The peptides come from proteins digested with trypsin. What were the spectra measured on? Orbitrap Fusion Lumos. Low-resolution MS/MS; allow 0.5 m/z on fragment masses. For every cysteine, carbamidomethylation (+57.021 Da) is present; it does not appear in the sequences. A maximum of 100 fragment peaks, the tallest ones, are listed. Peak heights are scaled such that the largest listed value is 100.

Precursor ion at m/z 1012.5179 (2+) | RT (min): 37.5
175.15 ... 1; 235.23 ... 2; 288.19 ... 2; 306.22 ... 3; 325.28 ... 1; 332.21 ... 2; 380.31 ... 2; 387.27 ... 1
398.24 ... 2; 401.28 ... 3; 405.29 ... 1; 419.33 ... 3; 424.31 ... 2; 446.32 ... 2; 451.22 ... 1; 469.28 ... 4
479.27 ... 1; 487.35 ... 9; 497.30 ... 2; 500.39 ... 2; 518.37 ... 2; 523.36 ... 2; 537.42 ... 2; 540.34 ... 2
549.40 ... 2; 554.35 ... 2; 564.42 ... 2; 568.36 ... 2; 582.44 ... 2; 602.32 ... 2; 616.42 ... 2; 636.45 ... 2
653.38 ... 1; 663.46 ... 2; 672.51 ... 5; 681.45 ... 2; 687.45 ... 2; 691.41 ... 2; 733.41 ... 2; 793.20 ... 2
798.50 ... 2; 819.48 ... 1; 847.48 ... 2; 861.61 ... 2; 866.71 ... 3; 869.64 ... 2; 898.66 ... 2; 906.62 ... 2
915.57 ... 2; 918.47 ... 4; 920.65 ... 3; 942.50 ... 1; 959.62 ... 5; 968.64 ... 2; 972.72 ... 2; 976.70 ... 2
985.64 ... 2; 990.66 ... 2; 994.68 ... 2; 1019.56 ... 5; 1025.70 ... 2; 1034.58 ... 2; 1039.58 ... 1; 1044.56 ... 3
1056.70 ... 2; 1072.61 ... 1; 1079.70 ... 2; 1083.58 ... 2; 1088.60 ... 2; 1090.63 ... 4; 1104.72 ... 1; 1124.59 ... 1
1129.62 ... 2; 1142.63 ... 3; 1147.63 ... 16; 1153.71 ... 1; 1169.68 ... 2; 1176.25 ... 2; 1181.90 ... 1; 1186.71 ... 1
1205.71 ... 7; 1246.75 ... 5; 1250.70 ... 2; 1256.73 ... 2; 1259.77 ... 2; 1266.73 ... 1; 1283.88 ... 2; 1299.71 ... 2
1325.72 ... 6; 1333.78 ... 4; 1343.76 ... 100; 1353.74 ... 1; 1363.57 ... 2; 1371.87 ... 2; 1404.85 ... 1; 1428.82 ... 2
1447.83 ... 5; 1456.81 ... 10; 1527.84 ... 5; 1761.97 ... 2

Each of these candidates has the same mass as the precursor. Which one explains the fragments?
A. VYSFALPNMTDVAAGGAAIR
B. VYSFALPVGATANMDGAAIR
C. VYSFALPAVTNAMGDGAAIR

B, peptide VYSFALPVGATANMDGAAIR.

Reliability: 0.99
Peak labels:
y14	1343.76
y12	1147.63
y15	1456.81
y5	487.35
y14-H2O	1325.72
y13	1246.75
y10	1019.56
y16	1527.84
y14²⁺	672.51
y11	1090.63
y9	918.47
y8	847.48
b5	568.36
b6-H2O	663.46
b3-H2O	332.21